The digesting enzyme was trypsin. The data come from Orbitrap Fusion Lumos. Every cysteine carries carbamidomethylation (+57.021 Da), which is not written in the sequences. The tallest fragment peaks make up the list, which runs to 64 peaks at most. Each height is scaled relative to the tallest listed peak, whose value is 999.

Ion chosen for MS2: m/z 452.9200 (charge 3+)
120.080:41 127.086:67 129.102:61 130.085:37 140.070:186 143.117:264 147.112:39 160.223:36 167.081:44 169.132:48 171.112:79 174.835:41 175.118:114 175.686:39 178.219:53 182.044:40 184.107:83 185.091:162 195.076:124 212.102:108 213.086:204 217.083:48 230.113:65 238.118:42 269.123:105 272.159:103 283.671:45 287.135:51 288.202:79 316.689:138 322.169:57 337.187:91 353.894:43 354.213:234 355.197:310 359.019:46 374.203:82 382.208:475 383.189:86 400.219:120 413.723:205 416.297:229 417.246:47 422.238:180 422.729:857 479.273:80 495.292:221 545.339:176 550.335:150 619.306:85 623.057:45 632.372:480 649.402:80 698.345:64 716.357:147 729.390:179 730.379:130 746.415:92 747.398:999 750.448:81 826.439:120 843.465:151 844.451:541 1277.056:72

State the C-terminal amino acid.
Residue: lysine (K).

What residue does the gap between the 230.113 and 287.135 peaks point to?
Observed 57.022, residue mass 57.021, matched to glycine (G).

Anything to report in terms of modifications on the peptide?
Yes. Modification list: deamidation on N7.

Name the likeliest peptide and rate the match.
QTGILPN[Deamidated]SELRK
Chance of being right: 99%

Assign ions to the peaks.
147.112: y1, 416.297: y3, 545.339: y4, 632.372: y5, 316.689: y5²⁺, 747.398: y6, 374.203: y6²⁺, 844.451: y7, 422.729: y7²⁺, 479.273: y8²⁺, 230.113: b2, 287.135: b3, 400.219: b4, 129.102: y1-H2O, 130.085: y1-NH3, 729.390: y6-H2O, 730.379: y6-NH3, 826.439: y7-H2O, 413.723: y7-H2O²⁺, 212.102: b2-H2O, 213.086: b2-NH3, 269.123: b3-H2O, 382.208: b4-H2O, 383.189: b4-NH3, 495.292: b5-H2O, 143.117: int. GI-CO, 171.112: int. GI, 217.083: int. SE, 272.159: int. TGI, 698.345: int. PN[Deamidated]SELR

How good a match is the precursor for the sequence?
The deviation from the calculated m/z of 452.9209 is -2.0 ppm.

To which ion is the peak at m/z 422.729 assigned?
m/z 422.729: y7²⁺, the last 7 residues (PNSELRK), charge 2+.

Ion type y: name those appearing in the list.
y1, y3, y4, y5, y6, y7 and y8.